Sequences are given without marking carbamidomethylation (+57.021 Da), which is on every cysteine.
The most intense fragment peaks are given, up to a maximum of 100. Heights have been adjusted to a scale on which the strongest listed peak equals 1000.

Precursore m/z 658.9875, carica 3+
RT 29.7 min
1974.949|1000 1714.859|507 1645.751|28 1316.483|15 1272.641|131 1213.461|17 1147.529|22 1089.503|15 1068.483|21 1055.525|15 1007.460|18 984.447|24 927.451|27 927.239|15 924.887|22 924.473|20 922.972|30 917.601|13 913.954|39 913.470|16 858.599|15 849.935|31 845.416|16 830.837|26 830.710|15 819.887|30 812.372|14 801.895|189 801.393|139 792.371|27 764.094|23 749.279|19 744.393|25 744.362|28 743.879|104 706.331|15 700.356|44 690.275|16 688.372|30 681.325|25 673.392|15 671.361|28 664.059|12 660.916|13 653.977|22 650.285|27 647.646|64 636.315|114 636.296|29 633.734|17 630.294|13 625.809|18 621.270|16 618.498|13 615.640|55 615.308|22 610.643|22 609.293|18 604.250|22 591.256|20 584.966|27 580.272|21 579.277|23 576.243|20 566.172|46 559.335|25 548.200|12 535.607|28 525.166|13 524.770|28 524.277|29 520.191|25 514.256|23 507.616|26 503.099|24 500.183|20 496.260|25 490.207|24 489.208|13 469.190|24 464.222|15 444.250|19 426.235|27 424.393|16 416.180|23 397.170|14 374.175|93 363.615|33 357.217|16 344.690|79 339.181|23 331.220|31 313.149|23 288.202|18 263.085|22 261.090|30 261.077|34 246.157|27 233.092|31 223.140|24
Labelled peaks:
* 233.092 = a2
* 261.090 = b2
* 331.220 = y2
* 344.690 = y5²⁺
* 374.175 = b3
* 514.256 = y8-H2O²⁺
* 559.335 = y4
* 579.277 = y9-NH3²⁺
* 615.308 = y15³⁺
* 636.315 = y10²⁺
* 688.372 = y5
* 700.356 = y11²⁺
* 743.879 = y12²⁺
* 1714.859 = y14
* 1974.949 = precursor
Likeliest peptide: MQ[Deamidated]IDSKPEELDEIDRR
Certainty: probable
Not ruled out: none found
Modifications: deamidation on Q2
Formula: C81H135N23O32S
Monoisotopic mass: 1973.9364 Da
Share of listed intensity explained: 48%
Protein match: Chaperone protein ClpB (clpB, Q9A9T4)
Species: Caulobacter vibrioides
Order not shown by the fragments: P7-D11, I13-D14

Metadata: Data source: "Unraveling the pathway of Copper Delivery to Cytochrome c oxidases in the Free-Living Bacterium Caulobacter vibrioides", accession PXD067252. Organism: Caulobacter vibrioides NA1000. Experimental condition: strain: NA1000; material: whole cells. The proteins had been digested by trypsin. The mass spectrometer was timsTOF Pro.